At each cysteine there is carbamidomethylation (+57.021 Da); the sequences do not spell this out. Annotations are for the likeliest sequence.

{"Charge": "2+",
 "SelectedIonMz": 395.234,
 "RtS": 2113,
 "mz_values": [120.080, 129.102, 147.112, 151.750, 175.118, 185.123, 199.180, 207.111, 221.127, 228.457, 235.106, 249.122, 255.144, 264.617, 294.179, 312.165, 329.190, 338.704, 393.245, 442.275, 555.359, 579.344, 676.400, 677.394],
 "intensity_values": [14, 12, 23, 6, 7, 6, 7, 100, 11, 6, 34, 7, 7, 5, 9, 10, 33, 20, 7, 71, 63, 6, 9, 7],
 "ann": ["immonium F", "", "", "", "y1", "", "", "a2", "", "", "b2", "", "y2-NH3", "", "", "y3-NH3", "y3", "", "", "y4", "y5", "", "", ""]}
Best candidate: SFIIGPR 0.95
Mods: none
Formula: C37H60N10O9
Calculated monoisotopic mass: 788.4545 Da
Share of listed intensity explained: 71%
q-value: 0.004
Protein: Serine/threonine-protein kinase WARTS homolog (wts-1, O45797)
Measured neutral mass: 788.453 Da

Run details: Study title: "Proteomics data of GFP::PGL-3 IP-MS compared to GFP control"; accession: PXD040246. Source organism: Caenorhabditis elegans. Recorded for this sample: material: embryos; treatment: heat stress (26 °C); extract: GFP-Trap immunoprecipitation. Proteolysis: trypsin. Tandem mass spectra were obtained on Orbitrap Exploris 480 by means of HCD fragmentation.